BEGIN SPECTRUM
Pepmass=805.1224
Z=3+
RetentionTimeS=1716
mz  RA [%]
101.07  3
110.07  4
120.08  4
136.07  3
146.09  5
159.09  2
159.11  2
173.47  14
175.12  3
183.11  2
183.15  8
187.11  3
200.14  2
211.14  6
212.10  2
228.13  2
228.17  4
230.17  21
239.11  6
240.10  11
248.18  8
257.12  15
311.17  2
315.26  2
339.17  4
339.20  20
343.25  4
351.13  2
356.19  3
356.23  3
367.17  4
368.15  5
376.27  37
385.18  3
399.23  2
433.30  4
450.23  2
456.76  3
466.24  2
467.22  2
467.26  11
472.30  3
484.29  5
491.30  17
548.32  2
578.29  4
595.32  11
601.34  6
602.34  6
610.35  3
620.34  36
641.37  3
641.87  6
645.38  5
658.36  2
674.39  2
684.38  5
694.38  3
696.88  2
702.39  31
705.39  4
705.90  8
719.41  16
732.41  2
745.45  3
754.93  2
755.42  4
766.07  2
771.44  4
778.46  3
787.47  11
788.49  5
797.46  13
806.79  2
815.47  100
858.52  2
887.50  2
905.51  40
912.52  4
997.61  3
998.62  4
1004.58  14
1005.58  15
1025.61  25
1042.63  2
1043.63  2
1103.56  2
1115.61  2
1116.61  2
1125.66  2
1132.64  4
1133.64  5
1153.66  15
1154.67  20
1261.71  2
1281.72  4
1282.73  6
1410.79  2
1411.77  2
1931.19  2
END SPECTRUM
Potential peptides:
  [+229.1629]-LEETLPLQQQVVSVEDK[+229.1629]: 99%
PTMs: a TMT 6/10/11-plex tag on the N-terminus and a TMT 6/10/11-plex tag on K17
Chemical formula: C101[13C]8H183N23[15N]2O35
Matched intensity: 74%
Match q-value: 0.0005
From protein: Importin-95 (CTHT_0012280, G0S143)
Position in protein: 555-571
Observed mass: 2412.345 Da
Matched peaks:
376.27	y1
491.30	y2
620.34	y3
719.41	y4
905.51	y6
1004.58	y7
1132.64	y8
343.25	b1
472.30	b2
601.34	b3
702.39	b4
815.47	b5
912.52	b6
1025.61	b7
1153.66	b8
1281.72	b9
602.34	y3-H2O
887.50	y6-H2O
1115.61	y8-NH3
684.38	b4-H2O
797.46	b5-H2O
315.26	a1
674.39	a4
787.47	a5
997.61	a7
1125.66	a8
159.11	internal VS-CO
183.15	internal LP-CO
187.11	internal VS
200.14	internal QV-CO
211.14	internal LP
228.13	internal QV
257.12	internal QQ
339.20	internal PLQ
356.19	internal QQV
385.18	internal QQQ
467.26	internal PLQQ
595.32	internal PLQQQ
694.38	internal PLQQQV
101.07	imm(Q)
230.17	cleaved tag
1005.58	y7 M+1
1116.61	y8-NH3 M+1
1133.64	y8 M+1
1154.67	b8 M+1
1282.73	b9 M+1

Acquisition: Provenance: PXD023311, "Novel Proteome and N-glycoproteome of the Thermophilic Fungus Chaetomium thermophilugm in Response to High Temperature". Origin (species): Thermochaetoides thermophila. Sample conditions: strain: CGMCC 3.17990; material: mycelium; medium: CCM medium; time: 3 days growth; temperature: 30, 50 and 55 °C mixed in one TMT set; fraction: 12. Digestion enzyme: trypsin. Run on Q Exactive Plus, fragmented with HCD.